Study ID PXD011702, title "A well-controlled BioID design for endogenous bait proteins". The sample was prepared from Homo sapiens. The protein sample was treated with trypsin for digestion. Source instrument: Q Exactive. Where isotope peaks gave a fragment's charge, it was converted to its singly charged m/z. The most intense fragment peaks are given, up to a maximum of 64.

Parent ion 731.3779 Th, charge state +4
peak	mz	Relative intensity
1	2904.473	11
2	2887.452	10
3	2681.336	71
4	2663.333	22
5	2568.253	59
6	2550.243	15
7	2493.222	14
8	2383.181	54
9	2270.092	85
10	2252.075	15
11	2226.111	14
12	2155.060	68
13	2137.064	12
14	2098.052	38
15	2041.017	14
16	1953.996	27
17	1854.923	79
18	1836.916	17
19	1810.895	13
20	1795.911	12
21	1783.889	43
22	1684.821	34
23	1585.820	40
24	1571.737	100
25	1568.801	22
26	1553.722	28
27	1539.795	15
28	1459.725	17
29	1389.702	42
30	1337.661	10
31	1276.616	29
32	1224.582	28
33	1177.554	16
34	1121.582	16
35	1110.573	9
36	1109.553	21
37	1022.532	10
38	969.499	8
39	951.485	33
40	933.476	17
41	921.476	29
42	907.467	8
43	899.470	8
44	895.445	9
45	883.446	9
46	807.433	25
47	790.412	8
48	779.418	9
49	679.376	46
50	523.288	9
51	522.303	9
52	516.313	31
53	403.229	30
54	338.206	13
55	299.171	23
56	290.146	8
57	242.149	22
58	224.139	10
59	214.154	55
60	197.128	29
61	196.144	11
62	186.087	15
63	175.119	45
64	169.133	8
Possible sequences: not identified